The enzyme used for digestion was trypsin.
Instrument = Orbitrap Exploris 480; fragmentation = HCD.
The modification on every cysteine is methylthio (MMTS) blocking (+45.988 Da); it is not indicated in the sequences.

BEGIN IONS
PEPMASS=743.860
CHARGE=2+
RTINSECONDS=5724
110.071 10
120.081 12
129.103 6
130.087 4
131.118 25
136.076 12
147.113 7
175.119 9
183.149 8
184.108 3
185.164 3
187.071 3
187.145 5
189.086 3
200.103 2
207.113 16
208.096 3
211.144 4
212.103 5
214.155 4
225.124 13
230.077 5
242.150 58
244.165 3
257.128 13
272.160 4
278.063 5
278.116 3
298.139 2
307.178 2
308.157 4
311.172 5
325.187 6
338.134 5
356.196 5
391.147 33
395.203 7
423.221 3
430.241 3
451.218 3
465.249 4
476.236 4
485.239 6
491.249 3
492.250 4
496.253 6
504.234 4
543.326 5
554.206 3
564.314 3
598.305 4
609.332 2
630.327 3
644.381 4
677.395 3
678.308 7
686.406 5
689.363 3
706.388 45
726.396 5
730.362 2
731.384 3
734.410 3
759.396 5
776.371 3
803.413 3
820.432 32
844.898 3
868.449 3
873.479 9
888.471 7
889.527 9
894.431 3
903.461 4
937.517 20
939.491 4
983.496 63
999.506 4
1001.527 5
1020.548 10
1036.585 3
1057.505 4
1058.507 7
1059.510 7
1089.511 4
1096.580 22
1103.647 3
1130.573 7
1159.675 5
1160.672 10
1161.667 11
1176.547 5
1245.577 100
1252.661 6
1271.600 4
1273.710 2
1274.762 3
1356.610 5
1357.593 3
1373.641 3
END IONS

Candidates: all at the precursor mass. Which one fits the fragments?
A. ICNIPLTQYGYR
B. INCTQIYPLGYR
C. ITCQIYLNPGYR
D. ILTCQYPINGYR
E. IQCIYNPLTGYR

E (IQCIYNPLTGYR).

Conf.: secure, 99%
Interpreted peaks: 136.076 = immonium Y, 175.119 = y1, 183.149 = int PL-CO, 184.108 = int NP-CO, 211.144 = int PL, 212.103 = int NP, 214.155 = a2, 225.124 = b2-NH3, 242.150 = b2, 272.160 = int LTG, 278.063 = int QC, 278.116 = int YN, 325.187 = int NPL, 391.147 = b3, 395.203 = y3, 476.236 = a4, 492.250 = y8++, 496.253 = y4, 504.234 = b4, 609.332 = y5, 689.363 = y6-NH3, 706.388 = y6, 803.413 = y7-NH3, 820.432 = y7, 983.496 = y8, 1096.580 = y9, 1245.577 = y10, 1356.610 = y11-NH3, 1373.641 = y11